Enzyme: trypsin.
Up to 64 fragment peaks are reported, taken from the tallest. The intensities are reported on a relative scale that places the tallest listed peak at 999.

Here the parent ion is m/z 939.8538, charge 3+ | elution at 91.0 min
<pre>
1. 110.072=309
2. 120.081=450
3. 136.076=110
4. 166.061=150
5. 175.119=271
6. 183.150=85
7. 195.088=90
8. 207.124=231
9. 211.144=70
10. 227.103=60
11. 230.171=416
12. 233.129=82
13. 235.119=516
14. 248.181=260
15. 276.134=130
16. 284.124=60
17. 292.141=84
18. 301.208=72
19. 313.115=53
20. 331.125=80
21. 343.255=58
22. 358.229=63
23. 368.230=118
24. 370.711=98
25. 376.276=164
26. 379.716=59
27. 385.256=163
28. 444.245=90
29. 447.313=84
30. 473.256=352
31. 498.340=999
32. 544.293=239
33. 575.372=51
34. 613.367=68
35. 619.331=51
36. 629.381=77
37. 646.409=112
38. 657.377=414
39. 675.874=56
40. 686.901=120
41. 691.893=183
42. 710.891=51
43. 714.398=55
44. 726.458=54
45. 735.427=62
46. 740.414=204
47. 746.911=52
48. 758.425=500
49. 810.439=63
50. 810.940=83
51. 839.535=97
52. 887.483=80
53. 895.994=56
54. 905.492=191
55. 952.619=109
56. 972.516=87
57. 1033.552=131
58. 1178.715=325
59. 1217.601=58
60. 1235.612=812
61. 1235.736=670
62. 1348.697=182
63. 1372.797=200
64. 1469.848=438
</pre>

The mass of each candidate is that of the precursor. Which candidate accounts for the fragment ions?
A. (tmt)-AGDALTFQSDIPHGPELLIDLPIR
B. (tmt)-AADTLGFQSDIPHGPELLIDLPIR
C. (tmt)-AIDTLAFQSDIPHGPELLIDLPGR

A, sequence (tmt)-AGDALTFQSDIPHGPELLIDLPIR. Ion matches (b and y): 23 for A, 19 for B and 2 for C.

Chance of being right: 99%
Identified fragments: 110.072 = immonium H; 120.081 = immonium F; 175.119 = y1; 183.150 = int IP-CO; 195.088 = int HG; 207.124 = int PH-CO; 211.144 = int IP; 227.103 = int PE; 230.171 = intact tag; 235.119 = int PH; 276.134 = int FQ; 284.124 = int GPE; 292.141 = int PHG; 301.208 = b1; 313.115 = int QSD-H2O; 331.125 = int QSD; 358.229 = b2; 368.230 = y3-NH3; 385.256 = y3; 473.256 = b3; 498.340 = y4; 544.293 = b4; 613.367 = y5; 629.381 = a5; 657.377 = b5; 686.901 = y12++; 726.458 = y6; 735.427 = y13++; 740.414 = b6-H2O; 758.425 = b6; 839.535 = y7; 887.483 = b7-H2O; 905.492 = b7; 952.619 = y8; 1033.552 = b8; 1178.715 = y10; 1217.601 = b10-H2O; 1235.612 = b10; 1235.736 = y11; 1348.697 = b11; 1372.797 = y12; 1469.848 = y13